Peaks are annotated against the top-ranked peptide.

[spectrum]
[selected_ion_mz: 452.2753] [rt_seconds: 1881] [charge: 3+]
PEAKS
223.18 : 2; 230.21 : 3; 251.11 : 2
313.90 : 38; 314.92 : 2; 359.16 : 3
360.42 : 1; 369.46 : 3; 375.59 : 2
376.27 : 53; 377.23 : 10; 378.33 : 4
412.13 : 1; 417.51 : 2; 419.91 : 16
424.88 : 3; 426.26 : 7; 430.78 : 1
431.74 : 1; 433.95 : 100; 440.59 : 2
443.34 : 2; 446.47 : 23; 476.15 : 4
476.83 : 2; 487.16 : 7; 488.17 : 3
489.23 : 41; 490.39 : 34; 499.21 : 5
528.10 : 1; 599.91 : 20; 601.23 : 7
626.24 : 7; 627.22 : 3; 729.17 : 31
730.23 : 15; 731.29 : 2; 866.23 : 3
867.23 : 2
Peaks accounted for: 376.27: y1; 489.23: y2; 626.24: y3; 313.90: y3^2; 487.16: b2; 729.17: b4; 866.23: b5; 433.95: b5^2; 446.47: prec-H2O^3; 377.23: y1+i; 488.17: b2+i; 627.22: y3+i; 730.23: b4+i; 867.23: b5+i
Peptide matches: {"(tmt)-EQLEHIK(tmt)": "65%", "(tmt)-QEIEHLK(tmt)": "30%"}

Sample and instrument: The biological material was derived from Mus musculus. The enzyme used for digestion was trypsin. The peptide ions were fragmented by CID. MS2 resolution: low (0.5 m/z tolerance).